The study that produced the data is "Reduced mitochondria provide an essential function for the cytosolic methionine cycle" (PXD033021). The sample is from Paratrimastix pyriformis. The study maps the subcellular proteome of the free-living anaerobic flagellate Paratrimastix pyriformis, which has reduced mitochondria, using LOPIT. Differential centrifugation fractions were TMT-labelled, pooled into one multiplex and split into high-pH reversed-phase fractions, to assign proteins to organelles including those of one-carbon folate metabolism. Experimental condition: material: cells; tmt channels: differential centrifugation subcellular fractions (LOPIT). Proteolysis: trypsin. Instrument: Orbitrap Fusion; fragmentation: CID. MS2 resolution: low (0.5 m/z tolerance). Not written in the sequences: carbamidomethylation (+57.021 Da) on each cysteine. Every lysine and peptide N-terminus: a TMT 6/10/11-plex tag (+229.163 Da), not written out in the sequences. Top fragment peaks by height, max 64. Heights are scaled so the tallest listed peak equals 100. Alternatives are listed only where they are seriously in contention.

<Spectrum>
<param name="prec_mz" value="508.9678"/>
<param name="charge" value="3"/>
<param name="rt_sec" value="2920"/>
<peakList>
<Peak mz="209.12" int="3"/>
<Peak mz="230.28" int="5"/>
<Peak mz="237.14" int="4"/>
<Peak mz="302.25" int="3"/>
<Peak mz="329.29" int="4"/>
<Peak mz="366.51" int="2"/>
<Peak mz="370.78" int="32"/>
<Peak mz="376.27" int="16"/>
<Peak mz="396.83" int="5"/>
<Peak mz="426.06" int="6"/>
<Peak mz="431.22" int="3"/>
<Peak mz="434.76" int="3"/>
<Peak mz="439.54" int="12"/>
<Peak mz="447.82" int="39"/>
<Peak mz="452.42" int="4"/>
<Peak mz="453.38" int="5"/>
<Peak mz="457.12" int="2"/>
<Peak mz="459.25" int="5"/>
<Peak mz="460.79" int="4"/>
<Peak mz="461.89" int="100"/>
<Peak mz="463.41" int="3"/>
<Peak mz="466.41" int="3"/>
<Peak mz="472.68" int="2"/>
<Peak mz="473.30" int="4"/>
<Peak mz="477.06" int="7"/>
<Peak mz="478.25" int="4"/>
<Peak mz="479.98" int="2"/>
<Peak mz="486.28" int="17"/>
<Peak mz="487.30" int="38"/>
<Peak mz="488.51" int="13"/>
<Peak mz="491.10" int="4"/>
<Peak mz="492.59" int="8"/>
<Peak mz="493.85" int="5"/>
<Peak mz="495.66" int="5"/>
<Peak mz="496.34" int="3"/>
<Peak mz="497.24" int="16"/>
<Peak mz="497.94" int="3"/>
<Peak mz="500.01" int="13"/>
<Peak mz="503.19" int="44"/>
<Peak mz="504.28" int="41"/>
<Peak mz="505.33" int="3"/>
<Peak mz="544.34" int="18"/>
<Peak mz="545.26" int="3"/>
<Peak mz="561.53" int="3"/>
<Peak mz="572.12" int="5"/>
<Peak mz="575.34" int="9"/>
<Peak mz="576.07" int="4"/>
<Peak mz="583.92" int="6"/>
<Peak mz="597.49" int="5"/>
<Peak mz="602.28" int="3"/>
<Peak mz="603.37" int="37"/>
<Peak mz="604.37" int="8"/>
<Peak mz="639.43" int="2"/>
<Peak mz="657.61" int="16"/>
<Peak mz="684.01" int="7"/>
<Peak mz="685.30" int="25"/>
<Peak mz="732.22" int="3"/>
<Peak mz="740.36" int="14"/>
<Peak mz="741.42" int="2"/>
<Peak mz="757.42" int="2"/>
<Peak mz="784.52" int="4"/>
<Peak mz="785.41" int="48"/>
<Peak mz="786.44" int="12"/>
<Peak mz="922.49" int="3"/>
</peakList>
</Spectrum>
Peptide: EGQLQHVQK (confident)
Theoretical neutral mass: 1523.8826 Da
Precursor error: -0.7 ppm
Explained intensity: 62%
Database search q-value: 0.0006
Protein match: Nucleoprotein TPR (PAPYR_10645, A0ABQ8U850)
Position in protein: 924-932
Order not shown by the fragments: G2-Q3
Peak annotations:
- y4^2+, 370.78
- y1, 376.27
- y5^2+, 434.76
- b6^2+, 461.89
- y2-H2O, 486.28
- y2-NH3, 487.30
- precursor-H2O^3+, 503.19
- y2, 504.28
- y2 isotope, 505.33
- b3, 544.34
- b3 isotope, 545.26
- b8^2+, 575.34
- y8^2+, 583.92
- y3, 603.37
- y3 isotope, 604.37
- y4, 740.36
- y4 isotope, 741.42
- b5, 785.41
- b5 isotope, 786.44
- b6, 922.49